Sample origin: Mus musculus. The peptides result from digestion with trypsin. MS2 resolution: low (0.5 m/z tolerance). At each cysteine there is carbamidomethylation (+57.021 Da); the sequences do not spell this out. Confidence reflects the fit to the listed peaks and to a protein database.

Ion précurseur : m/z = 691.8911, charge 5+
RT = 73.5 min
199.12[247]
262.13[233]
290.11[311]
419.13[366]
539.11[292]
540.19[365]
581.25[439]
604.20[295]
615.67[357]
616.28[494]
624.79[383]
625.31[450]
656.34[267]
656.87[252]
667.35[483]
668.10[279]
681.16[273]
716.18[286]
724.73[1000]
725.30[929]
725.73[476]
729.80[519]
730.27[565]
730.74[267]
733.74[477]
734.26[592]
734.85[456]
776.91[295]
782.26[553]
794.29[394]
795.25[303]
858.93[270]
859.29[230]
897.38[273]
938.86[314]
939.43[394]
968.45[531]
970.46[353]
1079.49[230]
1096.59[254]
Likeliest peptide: YRSTCHNQNSMSICEEFSQQADDKGCFR 0.99
Modified residues: only the fixed ones | Error: +0.2 ppm | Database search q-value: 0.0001 | Organism: Mus musculus | Neutral mass: 3454.419 Da | Order taken from the database: Y1-N9, M11-S12, S18-Q19, G25-R28
Fragment assignments:
199.12[247] = unassigned
262.13[233] = unassigned
290.11[311] = unassigned
419.13[366] = unassigned
539.11[292] = y4+
540.19[365] = unassigned
581.25[439] = b9++
604.20[295] = unassigned
615.67[357] = unassigned
616.28[494] = unassigned
624.79[383] = b10++
625.31[450] = unassigned
656.34[267] = y11++
656.87[252] = unassigned
667.35[483] = y5+
668.10[279] = unassigned
681.16[273] = unassigned
716.18[286] = unassigned
724.73[1000] = unassigned
725.30[929] = unassigned
725.73[476] = unassigned
729.80[519] = y12++
730.27[565] = unassigned
730.74[267] = unassigned
733.74[477] = b12++
734.26[592] = unassigned
734.85[456] = unassigned
776.91[295] = unassigned
782.26[553] = y6+
794.29[394] = unassigned
795.25[303] = unassigned
858.93[270] = y14++
859.29[230] = unassigned
897.38[273] = y7+
938.86[314] = y15++
939.43[394] = unassigned
968.45[531] = y8+
970.46[353] = unassigned
1079.49[230] = y9-NH3+
1096.59[254] = y9+